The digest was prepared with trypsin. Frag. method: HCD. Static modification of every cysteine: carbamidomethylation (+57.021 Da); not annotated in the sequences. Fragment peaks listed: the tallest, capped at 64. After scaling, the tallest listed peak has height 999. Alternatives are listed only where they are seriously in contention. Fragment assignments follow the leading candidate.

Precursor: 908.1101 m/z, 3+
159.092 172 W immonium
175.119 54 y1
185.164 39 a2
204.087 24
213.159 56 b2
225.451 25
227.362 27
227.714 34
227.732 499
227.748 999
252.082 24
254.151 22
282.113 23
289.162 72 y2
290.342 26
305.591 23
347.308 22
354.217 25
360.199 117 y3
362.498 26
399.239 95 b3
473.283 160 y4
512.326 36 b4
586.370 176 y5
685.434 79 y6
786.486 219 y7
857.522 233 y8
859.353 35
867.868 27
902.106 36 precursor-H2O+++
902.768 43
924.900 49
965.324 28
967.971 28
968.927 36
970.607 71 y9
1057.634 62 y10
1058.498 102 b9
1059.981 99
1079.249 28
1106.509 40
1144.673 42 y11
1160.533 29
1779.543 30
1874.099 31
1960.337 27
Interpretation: VLWLGDCDVTDSGCSSLATVLLANR
Assignment confidence: 0.99
Other contenders: none found
Molecular formula: C115H188N32O40S2 | Theoretical neutral mass: 2721.3102 Da | Error: -0.6 ppm | Explained intensity: 44% | Cleavages seen: 15 of 24 | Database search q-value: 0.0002